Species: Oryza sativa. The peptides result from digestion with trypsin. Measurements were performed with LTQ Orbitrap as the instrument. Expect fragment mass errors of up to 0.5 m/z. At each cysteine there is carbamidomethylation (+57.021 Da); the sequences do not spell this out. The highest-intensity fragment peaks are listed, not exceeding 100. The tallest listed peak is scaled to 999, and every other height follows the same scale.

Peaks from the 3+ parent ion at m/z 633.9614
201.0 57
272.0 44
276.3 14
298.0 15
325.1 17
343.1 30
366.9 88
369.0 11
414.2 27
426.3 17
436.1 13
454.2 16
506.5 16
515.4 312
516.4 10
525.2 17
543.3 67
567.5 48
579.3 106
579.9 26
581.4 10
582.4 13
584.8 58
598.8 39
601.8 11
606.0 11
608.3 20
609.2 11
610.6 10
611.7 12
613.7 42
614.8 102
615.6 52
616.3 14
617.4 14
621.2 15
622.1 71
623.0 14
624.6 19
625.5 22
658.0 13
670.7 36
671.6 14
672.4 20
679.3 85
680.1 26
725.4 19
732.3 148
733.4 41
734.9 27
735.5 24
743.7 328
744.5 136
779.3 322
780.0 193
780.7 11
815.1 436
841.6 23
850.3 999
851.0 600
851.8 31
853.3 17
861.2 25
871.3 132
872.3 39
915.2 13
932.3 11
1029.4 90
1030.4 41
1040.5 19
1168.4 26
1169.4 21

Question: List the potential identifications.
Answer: AEAAAEEAKPAEPETEEK
Certainty: confident, 99%

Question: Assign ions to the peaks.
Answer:
b(2)	201.0
b(3)	272.0
b(4)	343.1
y(6)(2+)	366.9
b(5)	414.2
y(9)(2+)	515.4
b(6)	543.3
y(16)(3+)	567.5
y(10)(2+)	579.3
b(12)(2+)	584.8
y(11)(2+)	614.8
y(12)(2+)	679.3
y(6)	732.3
y(6) iso1	733.4
y(13)-18(2+)	734.9
y(13)(2+)	743.7
y(14)(2+)	779.3
y(15)(2+)	815.1
y(16)(2+)	850.3
y(7)	861.2
b(9)	871.3
b(9) iso1	872.3
y(9)	1029.4
y(9) iso1	1030.4
b(12)	1168.4
b(12) iso1	1169.4